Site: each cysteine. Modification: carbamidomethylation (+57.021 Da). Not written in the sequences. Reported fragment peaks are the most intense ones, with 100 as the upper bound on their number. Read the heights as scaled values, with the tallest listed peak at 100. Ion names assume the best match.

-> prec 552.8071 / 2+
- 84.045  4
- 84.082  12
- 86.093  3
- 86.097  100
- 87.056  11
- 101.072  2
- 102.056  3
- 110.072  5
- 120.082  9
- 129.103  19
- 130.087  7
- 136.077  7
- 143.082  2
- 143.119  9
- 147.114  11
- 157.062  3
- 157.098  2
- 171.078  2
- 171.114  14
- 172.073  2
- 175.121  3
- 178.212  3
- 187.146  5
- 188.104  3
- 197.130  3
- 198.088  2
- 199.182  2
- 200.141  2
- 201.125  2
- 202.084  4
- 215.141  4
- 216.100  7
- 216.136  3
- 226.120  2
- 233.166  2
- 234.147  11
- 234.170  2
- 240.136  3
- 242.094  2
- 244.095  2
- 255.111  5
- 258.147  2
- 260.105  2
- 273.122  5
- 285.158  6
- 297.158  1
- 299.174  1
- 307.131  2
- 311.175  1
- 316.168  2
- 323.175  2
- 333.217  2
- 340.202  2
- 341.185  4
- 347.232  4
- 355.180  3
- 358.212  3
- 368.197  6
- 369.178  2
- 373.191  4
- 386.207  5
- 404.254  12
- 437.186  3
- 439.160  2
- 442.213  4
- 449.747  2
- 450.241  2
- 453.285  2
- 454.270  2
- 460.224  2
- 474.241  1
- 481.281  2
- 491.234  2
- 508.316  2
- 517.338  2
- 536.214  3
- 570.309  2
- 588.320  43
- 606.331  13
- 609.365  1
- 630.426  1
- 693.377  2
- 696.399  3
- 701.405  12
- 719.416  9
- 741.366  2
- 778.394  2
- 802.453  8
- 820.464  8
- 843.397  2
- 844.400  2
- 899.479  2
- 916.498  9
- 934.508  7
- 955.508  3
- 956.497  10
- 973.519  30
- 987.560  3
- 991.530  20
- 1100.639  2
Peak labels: 147.11 y1+ | 234.15 y2+ | 347.23 y3+ | 404.25 y4+ | 606.33 y5+ | 719.42 y6+ | 820.46 y7+ | 934.51 y8+ | 991.53 y9+ | 171.11 b2+ | 285.16 b3+ | 386.21 b4+ | 129.10 y1-H2O+ | 130.09 y1-NH3+ | 216.14 y2-H2O+ | 588.32 y5-H2O+ | 701.41 y6-H2O+ | 802.45 y7-H2O+ | 916.50 y8-H2O+ | 973.52 y9-H2O+ | 368.20 b4-H2O+ | 369.18 b4-NH3+ | 481.28 b5-H2O+ | 741.37 b7-NH3+ | 143.12 a2+ | 358.21 a4+ | 172.07 internal GN | 187.15 internal TL-CO | 188.10 internal NT-CO | 197.13 internal TL-H2O | 198.09 internal NT-H2O | 201.13 internal IS | 215.14 internal TL | 216.10 internal NT | 240.14 internal GIS-H2O | 255.11 internal GNT-H2O | 258.15 internal GIS | 260.11 internal W[+15.9949]G | 273.12 internal GNT | 316.17 internal LW[+15.9949] | 373.19 internal LW[+15.9949]G | 460.22 internal W[+15.9949]GIS | 474.24 internal TLW[+15.9949]G | 84.08 K-NH3 immonium | 86.10 L/I immonium | 87.06 N immonium
Proposed peptide: IGNTLW[+15.9949]GISK (confidence 0.99)
Modifications: oxidation on W6
Chemical formula: C50H81N13O15
Precursor neutral mass: 1103.600 Da

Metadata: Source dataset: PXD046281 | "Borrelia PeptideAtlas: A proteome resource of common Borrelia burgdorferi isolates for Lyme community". The sample was taken from Borreliella burgdorferi. Conditions of this sample: run type: fraction series; strain: B31-5A4; extract: total proteome, high pH reversed-phase fractionation; fraction: fraction 14.